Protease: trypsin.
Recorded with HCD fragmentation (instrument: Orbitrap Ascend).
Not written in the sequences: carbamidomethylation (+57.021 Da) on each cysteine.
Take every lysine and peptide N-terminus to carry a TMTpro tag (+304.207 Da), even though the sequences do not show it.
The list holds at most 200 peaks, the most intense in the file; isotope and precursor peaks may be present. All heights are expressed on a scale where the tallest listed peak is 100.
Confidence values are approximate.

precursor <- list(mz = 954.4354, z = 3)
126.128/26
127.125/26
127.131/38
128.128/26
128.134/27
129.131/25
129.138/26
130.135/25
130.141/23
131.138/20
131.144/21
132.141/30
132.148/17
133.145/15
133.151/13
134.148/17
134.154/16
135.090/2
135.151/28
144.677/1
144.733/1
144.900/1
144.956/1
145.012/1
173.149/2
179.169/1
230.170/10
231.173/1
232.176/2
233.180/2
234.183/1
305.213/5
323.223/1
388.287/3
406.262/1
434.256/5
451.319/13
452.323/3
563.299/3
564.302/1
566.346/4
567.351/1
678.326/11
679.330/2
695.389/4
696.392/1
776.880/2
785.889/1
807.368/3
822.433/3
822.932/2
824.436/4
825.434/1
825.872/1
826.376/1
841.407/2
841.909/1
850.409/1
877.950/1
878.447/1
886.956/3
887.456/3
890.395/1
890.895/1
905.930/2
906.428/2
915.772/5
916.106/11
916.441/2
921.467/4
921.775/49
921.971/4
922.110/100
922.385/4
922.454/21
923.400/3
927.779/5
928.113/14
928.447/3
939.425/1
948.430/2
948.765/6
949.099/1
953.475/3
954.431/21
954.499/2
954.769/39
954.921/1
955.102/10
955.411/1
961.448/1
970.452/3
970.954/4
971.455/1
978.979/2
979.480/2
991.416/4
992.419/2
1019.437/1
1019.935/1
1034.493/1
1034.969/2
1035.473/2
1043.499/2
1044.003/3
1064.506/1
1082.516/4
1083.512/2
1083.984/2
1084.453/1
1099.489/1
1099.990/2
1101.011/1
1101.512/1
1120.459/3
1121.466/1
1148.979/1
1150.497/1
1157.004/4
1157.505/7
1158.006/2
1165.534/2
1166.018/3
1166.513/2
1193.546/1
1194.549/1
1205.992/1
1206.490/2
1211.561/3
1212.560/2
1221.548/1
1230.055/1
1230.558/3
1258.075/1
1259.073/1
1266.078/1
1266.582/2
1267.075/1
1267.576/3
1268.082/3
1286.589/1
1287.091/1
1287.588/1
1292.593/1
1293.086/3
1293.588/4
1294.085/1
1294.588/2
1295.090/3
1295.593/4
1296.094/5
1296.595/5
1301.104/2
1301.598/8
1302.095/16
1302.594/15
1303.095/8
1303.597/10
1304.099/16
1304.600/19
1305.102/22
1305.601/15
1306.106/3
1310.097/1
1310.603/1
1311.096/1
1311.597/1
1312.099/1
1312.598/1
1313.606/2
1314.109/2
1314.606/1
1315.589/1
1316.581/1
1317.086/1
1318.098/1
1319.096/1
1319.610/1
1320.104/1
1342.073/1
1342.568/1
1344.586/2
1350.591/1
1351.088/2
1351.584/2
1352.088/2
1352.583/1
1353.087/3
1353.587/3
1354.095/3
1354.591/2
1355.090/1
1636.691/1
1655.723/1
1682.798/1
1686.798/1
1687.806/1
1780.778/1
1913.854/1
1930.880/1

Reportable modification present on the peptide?
Yes, it is modified: phosphorylation on S6.

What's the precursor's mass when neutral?
2860.284 Da, calculated as (m/z − 1.00728) × 3.

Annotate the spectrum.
[(126.13, "reporter ion"), (127.13, "reporter ion"), (127.13, "reporter ion"), (128.13, "reporter ion"), (128.13, "reporter ion"), (129.13, "reporter ion"), (129.14, "reporter ion"), (130.14, "reporter ion"), (130.14, "reporter ion"), (131.14, "reporter ion"), (131.14, "reporter ion"), (132.14, "reporter ion"), (132.15, "reporter ion"), (133.15, "reporter ion"), (133.15, "reporter ion"), (134.15, "reporter ion"), (134.15, "reporter ion"), (135.15, "reporter ion"), (305.21, "intact tag"), (406.26, "a1+"), (434.26, "b1+"), (451.32, "y1+"), (452.32, "y1+ isotope"), (563.30, "b2+"), (564.30, "b2+ isotope"), (566.35, "y2+"), (567.35, "y2+ isotope"), (678.33, "b3+"), (679.33, "b3+ isotope"), (695.39, "y3+"), (696.39, "y3+ isotope"), (776.88, "b8-H3PO4++"), (807.37, "b4+"), (822.43, "y8++"), (822.93, "y8++ isotope"), (824.44, "y4+"), (825.43, "y4+ isotope"), (825.87, "b8++"), (826.38, "b8++ isotope"), (841.41, "b9-H3PO4++"), (841.91, "b9-H3PO4++ isotope"), (877.95, "y9-H2O++"), (878.45, "y9-H2O++ isotope"), (886.96, "y9++"), (887.46, "y9++ isotope"), (890.40, "b9++"), (890.90, "b9++ isotope"), (905.93, "b10-H3PO4++"), (906.43, "b10-H3PO4++ isotope"), (921.47, "y10-H3PO4++"), (921.78, "p-H3PO4+++"), (921.97, "y10-H3PO4++ isotope"), (922.11, "p-H3PO4+++ isotope"), (948.43, "p-H2O+++"), (948.77, "p-NH3+++"), (949.10, "p-NH3+++ isotope"), (954.43, "p+++"), (954.77, "p+++ isotope"), (955.10, "p+++ 2nd isotope"), (961.45, "y10-H2O++"), (970.45, "y10++"), (970.95, "y10++ isotope"), (971.46, "y10++ 2nd isotope"), (978.98, "y11-H3PO4++"), (979.48, "y11-H3PO4++ isotope"), (991.42, "b6-H3PO4+"), (992.42, "b6-H3PO4+ isotope"), (1019.44, "b11++"), (1019.94, "b11++ isotope"), (1034.97, "b12-H3PO4++"), (1035.47, "b12-H3PO4++ isotope"), (1043.50, "y12-H3PO4++"), (1044.00, "y12-H3PO4++ isotope"), (1064.51, "y6-H2O+"), (1082.52, "y6+"), (1083.51, "y6+ isotope"), (1083.98, "y12-NH3++"), (1099.49, "b13-H3PO4++"), (1099.99, "b13-H3PO4++ isotope"), (1101.01, "y13-H3PO4++"), (1101.51, "y13-H3PO4++ isotope"), (1120.46, "b7-H3PO4+"), (1121.47, "b7-H3PO4+ isotope"), (1157.00, "b14-H3PO4++"), (1157.51, "b14-H3PO4++ isotope"), (1158.01, "b14-H3PO4++ 2nd isotope"), (1165.53, "y14-H3PO4++"), (1193.55, "y7-H2O+"), (1194.55, "y7-H2O+ isotope"), (1205.99, "b14++"), (1206.49, "b14++ isotope"), (1211.56, "y7+"), (1212.56, "y7+ isotope")]

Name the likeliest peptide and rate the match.
EEDEDS(+79.97)EKEEEEEDK
How sure: 0.99

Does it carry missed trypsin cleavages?
Total missed: 1 (after K8).